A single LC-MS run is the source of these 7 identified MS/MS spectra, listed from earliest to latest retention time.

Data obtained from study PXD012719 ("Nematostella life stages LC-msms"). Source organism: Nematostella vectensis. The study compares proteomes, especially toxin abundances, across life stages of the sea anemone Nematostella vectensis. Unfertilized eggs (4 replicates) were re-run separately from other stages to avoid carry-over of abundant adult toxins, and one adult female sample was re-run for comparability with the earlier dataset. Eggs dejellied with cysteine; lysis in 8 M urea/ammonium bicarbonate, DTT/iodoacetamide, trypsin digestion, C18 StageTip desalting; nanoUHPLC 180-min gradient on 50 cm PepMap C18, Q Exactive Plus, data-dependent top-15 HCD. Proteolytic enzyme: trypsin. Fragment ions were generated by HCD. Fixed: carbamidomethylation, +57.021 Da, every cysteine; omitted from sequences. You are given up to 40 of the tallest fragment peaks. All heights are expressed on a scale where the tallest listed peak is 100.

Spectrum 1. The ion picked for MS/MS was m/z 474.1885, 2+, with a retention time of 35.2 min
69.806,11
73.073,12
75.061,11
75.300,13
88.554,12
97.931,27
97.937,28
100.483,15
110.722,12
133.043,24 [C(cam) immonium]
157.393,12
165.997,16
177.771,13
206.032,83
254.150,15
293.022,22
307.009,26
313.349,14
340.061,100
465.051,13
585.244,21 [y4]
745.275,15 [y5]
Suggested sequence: TTCCYSR (confidence 90%)
Chemical formula: C36H58N12O14S2
Precursor mass error: -1.3 ppm
Share of listed intensity explained: 12%
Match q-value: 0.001
Observed mass: 946.362 Da
Residues whose order the peaks leave open: C4-R7

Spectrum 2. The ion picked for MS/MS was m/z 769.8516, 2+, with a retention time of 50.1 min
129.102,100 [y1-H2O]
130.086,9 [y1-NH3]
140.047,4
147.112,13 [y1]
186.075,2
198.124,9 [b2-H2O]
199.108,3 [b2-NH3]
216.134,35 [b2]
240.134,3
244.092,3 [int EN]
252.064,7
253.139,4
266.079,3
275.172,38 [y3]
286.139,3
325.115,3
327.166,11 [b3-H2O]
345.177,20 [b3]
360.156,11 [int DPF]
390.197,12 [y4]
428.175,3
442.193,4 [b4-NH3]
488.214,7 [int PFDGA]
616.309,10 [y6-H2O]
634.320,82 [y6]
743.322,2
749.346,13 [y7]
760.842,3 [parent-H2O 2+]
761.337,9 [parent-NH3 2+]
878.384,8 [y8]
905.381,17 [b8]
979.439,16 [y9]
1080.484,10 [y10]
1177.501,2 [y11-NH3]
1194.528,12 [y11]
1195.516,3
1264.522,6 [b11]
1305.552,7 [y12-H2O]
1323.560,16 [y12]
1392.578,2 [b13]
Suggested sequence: SKENTTEDPFDGAK (confidence 99%)
Chemical formula: C64H99N17O27
Precursor mass error: -0.6 ppm
Share of listed intensity explained: 93%
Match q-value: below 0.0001
Observed mass: 1537.689 Da
Residues whose order the peaks leave open: S1-K2, P9-F10, G12-A13

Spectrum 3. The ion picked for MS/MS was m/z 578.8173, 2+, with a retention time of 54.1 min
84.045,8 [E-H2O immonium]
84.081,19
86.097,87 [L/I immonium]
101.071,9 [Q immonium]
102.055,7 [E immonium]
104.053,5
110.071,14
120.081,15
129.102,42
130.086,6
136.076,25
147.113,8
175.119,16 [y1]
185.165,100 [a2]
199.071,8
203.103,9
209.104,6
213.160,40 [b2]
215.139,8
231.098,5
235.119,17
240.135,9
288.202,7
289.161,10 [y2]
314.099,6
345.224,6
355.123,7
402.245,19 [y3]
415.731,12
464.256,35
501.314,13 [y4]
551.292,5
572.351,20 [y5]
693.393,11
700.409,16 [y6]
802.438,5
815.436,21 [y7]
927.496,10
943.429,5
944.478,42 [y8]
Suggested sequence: LVEDQAVINR (confidence 99%)
Chemical formula: C49H85N15O17
Precursor mass error: -4.1 ppm
Share of listed intensity explained: 57%
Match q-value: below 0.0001
Protein: Dihydroorotate dehydrogenase (quinone), mitochondrial (NEMVEDRAFT_v1g171857, A7SLG1)
Observed mass: 1155.620 Da
Residues whose order the peaks leave open: L1-V2

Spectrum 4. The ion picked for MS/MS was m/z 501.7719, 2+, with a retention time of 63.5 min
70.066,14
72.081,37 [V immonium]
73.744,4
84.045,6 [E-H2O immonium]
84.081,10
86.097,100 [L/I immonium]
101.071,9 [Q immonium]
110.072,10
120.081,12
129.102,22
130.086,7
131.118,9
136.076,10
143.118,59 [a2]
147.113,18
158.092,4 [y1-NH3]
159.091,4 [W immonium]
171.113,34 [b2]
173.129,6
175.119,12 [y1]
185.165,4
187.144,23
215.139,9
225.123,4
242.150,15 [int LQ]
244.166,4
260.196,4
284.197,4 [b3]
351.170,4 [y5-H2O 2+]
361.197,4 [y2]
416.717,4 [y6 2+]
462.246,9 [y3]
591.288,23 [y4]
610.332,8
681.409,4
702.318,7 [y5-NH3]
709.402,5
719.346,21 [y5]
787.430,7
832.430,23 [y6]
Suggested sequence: AVLQETWR (confidence 99%)
Chemical formula: C45H71N13O13
Precursor mass error: -0.2 ppm
Share of listed intensity explained: 66%
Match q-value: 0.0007
Protein: Arsenite methyltransferase (NEMVEDRAFT_v1g98842, A7RZM6)
Observed mass: 1001.529 Da
Residues whose order the peaks leave open: A1-V2

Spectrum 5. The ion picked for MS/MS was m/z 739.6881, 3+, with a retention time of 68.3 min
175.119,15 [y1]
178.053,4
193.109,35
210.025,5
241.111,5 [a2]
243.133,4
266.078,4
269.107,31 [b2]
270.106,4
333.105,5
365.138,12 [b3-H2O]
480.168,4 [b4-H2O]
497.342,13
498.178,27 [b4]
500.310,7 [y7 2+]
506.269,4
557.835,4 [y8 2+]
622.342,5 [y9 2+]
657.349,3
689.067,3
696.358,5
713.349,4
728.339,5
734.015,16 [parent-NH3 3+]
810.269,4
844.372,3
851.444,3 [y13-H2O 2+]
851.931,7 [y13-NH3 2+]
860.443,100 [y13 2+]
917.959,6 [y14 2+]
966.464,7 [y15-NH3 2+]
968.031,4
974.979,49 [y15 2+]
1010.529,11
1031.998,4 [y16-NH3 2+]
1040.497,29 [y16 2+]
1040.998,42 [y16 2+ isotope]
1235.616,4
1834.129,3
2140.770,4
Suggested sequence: HMNDPYSEEDRKWQLLR (confidence 99%)
Chemical formula: C96H145N29O30S
Precursor mass error: -0.4 ppm
Share of listed intensity explained: 74%
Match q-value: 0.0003
Protein: coproporphyrinogen oxidase (NEMVEDRAFT_v1g229388, A7S4S5)
Observed mass: 2216.042 Da
Residues whose order the peaks leave open: P5-E8, R11-L16

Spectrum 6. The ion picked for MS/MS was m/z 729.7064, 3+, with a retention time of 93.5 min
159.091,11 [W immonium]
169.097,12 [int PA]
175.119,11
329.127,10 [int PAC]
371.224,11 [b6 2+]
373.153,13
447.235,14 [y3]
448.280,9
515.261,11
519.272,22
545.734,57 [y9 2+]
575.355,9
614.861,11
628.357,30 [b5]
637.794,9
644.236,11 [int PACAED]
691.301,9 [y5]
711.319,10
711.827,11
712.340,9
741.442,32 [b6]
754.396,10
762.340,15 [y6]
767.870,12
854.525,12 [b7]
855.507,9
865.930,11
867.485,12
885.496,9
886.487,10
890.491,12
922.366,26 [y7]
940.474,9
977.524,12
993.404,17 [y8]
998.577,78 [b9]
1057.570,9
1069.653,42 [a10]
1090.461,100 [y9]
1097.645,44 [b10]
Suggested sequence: FRPNIIISGVPACAEDNWK (confidence 99%)
Chemical formula: C98H151N27O28S
Precursor mass error: +1.4 ppm
Share of listed intensity explained: 69%
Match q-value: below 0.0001
Protein: MOSC domain-containing protein (NEMVEDRAFT_v1g171688, A7SKU9)
Observed mass: 2186.097 Da
Residues whose order the peaks leave open: F1-I5, S8-G9, E15-D16, N17-K19

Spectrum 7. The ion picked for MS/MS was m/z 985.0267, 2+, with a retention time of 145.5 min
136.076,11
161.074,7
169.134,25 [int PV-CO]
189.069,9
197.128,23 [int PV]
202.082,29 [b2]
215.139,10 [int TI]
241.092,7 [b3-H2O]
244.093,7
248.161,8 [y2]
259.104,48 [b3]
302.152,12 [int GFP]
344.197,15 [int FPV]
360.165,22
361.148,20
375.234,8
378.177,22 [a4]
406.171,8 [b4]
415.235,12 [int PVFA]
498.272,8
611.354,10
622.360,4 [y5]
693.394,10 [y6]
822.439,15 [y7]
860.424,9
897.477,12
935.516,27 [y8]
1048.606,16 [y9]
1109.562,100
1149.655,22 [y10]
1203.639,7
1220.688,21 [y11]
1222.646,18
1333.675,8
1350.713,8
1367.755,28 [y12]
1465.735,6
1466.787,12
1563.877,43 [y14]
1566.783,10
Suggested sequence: SNGFPVFATIIEANFITK (confidence 99%)
Chemical formula: C93H141N21O26
Precursor mass error: +1.6 ppm
Share of listed intensity explained: 58%
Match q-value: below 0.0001
Protein: DNA replication licensing factor MCM2 (NEMVEDRAFT_v1g191344, A7SMI2)
Observed mass: 1968.039 Da
Residues whose order the peaks leave open: S1-N2, P5-V6, N14-I16, T17-K18